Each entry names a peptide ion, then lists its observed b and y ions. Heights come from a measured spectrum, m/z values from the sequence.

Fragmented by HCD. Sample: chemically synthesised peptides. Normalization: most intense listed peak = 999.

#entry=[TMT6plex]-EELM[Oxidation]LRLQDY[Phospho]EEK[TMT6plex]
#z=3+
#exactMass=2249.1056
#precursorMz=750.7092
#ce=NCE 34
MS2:
• 253.1628/60 y2^2+
• 359.2128/120 b1
• 376.2757/340 y1
• 488.2554/150 b2
• 505.3183/210 y2
• 509.2837/280 b6^2+
• 560.7417/30 y6^2+
• 565.8257/140 b7^2+
• 601.3395/90 b3
• 617.2837/30 y7^2+
• 629.8550/250 b8^2+
• 634.3609/110 y3
• 687.3685/999 b9^2+
• 695.3343/60 y8^2+
• 748.3749/120 b4
• 751.8763/120 y9^2+
• 808.8833/30 b10^2+
• 861.4589/30 b5
• 873.4046/60 b11^2+
• 877.3906/500 y4
• 881.9360/60 y11^2+
• 992.4175/210 y5
• 1233.5602/70 y7

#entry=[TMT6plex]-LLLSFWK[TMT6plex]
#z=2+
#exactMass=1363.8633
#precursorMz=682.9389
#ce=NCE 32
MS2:
• 343.2543/849 b1
• 376.2757/440 y1
• 456.3383/929 b2
• 562.3550/519 y2
• 569.4224/839 b3
• 656.4544/380 b4
• 709.4235/400 y3
• 796.4555/999 y4
• 803.5228/280 b5
• 909.5396/789 y5
• 989.6022/170 b6
• 1022.6236/809 y6

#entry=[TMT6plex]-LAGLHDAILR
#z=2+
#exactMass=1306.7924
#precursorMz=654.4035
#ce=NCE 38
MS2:
• 175.1190/619 y1
• 288.2030/90 y2
• 343.2543/400 b1
• 361.2315/150 b5^2+
• 362.7086/20 y6^2+
• 401.2871/50 y3
• 414.2914/240 b2
• 418.7450/879 b6^2+
• 419.2507/490 y7^2+
• 454.2636/679 b7^2+
• 471.3128/230 b3
• 472.3242/999 y4
• 483.2800/20 y9^2+
• 510.8056/90 b8^2+
• 567.3477/20 b9^2+
• 584.3969/310 b4
• 721.4558/60 b5
• 724.4100/80 y6
• 836.4828/290 b6
• 837.4941/190 y7
• 894.5156/110 y8
• 907.5199/100 b7
• 965.5527/210 y9
• 1020.6039/50 b8
• 1133.6880/60 b9

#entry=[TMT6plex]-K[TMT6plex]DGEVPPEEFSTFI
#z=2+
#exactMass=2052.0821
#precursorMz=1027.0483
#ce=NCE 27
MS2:
• 279.1703/100 y2
• 380.2180/20 y3
• 467.2500/20 y4
• 587.4281/40 b1
• 614.3184/20 y5
• 655.8715/140 b8^2+
• 702.4550/230 b2
• 720.3928/320 b9^2+
• 793.9269/430 b10^2+
• 837.4430/420 b11^2+
• 887.9668/609 b12^2+
• 961.5010/460 b13^2+
• 969.4564/30 y8
• 987.5875/999 b5
• 1066.5092/659 y9
• 1084.6403/50 b6
• 1165.5775/30 y10
• 1310.7356/40 b8
• 1351.6416/40 y12
• 1439.7782/40 b9
• 1586.8467/20 b10

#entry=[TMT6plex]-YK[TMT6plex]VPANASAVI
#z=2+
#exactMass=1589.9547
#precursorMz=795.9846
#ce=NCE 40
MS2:
• 132.1019/20 y1
• 231.1703/100 y2
• 393.2336/90 b1
• 509.3285/250 b5^2+
• 566.3500/999 b6^2+
• 601.8685/639 b7^2+
• 645.3845/829 b8^2+
• 680.9031/160 b9^2+
• 730.4373/10 b10^2+
• 750.4915/260 b2
• 849.5599/190 b3
• 1017.6497/40 b5
• 1131.6926/40 b6
• 1202.7297/20 b7
• 1289.7618/10 b8

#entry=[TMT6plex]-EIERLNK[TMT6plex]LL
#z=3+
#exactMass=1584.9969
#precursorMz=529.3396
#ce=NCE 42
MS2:
• 132.1019/110 y1
• 245.1860/100 y2
• 359.2128/490 b1
• 379.2239/230 b4^2+
• 472.2969/999 b2
• 492.7874/110 b6^2+
• 493.3396/230 y6^2+
• 557.8609/90 y7^2+
• 601.3395/450 b3
• 602.4438/170 y3
• 614.4030/290 y8^2+
• 829.5709/220 y5
• 984.5676/130 b6

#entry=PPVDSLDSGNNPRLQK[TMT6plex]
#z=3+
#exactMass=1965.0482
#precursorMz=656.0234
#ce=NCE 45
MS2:
• 195.1128/140 b2
• 294.1812/60 b3
• 376.2757/639 y1
• 409.2082/130 b4
• 435.7898/250 y5^2+
• 492.8112/40 y6^2+
• 504.3343/250 y2
• 578.3434/110 y8^2+
• 617.4184/260 y3
• 621.8594/999 y9^2+
• 679.3729/350 y10^2+
• 724.3512/30 b7
• 735.9149/160 y11^2+
• 779.4310/480 y12^2+
• 836.9444/460 y13^2+
• 870.5723/110 y5
• 886.4786/280 y14^2+
• 935.0050/90 y15^2+
• 984.6152/50 y6
• 1242.7115/90 y9
• 1357.7385/90 y10

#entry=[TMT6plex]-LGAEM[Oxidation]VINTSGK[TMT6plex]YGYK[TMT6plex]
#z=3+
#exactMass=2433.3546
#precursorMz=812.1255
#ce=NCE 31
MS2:
• 343.2543/814 b1
• 376.2757/814 y1
• 400.2757/185 b2
• 471.3128/333 b3
• 539.3391/185 y2
• 558.8445/222 y5^2+
• 587.3552/444 y6^2+
• 596.3605/666 y3
• 600.3555/555 b4
• 630.8713/518 y7^2+
• 681.3951/444 y8^2+
• 738.4166/703 y9^2+
• 747.3909/333 b5
• 759.4238/999 y4
• 794.9586/740 y10^2+
• 838.4763/407 b12^2+
• 844.4928/370 y11^2+
• 846.4592/407 b6
• 918.0105/259 y12^2+
• 920.0079/259 b13^2+
• 948.5187/111 b14^2+
• 959.5433/259 b7
• 982.5318/222 y13^2+
• 1030.0504/259 b15^2+
• 1046.5610/592 y15^2+
• 1073.5863/111 b8
• 1116.6818/148 y5
• 1173.7032/296 y6
• 1260.7352/333 y7
• 1361.7830/148 y8
• 1475.8258/333 y9

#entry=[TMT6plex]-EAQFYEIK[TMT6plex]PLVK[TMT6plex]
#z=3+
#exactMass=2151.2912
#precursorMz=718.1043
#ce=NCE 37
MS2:
• 343.2441/20 y4^2+
• 359.2128/240 b1
• 376.2757/340 y1
• 430.2499/130 b2
• 475.3441/170 y2
• 521.8730/210 y5^2+
• 558.3085/250 b3
• 578.4151/180 y6^2+
• 588.4282/80 y3
• 642.9364/70 y7^2+
• 685.4810/999 y4
• 705.3769/230 b4
• 724.4681/90 y8^2+
• 734.4160/769 b8^2+
• 782.9424/40 b9^2+
• 798.0023/80 y9^2+
• 839.4844/140 b10^2+
• 862.0316/70 y10^2+
• 868.4402/150 b5
• 889.0187/110 b11^2+
• 897.5501/170 y11^2+
• 997.4828/220 b6
• 1042.7389/100 y5
• 1110.5669/160 b7
• 1155.8229/30 y6
• 1284.8655/20 y7
• 1447.9288/20 y8
• 1467.8248/30 b8

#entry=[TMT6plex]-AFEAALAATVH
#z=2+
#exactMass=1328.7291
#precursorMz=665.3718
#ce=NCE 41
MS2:
• 156.0768/999 y1
• 255.1452/90 y2
• 301.2073/90 b1
• 356.1928/20 y3
• 427.2299/20 y4
• 448.2757/60 b2
• 577.3184/190 b3
• 648.3555/320 b4
• 719.3926/699 b5
• 832.4766/290 b6
• 903.5137/200 b7
• 974.5508/90 b8
• 1075.5985/20 b9

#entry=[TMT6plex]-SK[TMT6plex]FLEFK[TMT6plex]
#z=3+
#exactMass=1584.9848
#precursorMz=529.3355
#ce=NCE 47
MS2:
• 317.2022/509 b1
• 337.7337/470 b2^2+
• 376.2757/999 y1
• 411.2679/589 b3^2+
• 467.8099/250 b4^2+
• 523.3442/999 y2
• 532.3312/460 b5^2+
• 605.8654/60 b6^2+
• 635.4022/200 y6^2+
• 652.3867/639 y3
• 674.4601/180 b2
• 765.4708/260 y4
• 821.5286/130 b3
• 912.5392/230 y5
• 934.6126/50 b4
• 1063.6552/110 b5

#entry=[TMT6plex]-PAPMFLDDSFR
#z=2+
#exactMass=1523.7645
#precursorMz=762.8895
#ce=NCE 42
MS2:
• 175.1190/519 y1
• 322.1874/90 y2
• 327.2230/60 b1
• 398.2601/539 b2
• 409.2194/999 y3
• 495.3128/30 b3
• 524.2463/519 y4
• 626.3533/220 b4
• 639.2733/50 y5
• 752.3574/30 y6
• 773.4218/180 b5
• 886.5058/20 b6
• 899.4258/30 y7
• 1001.5328/50 b7
• 1030.4662/20 y8
• 1116.5597/50 b8
• 1127.5190/110 y9
• 1198.5562/30 y10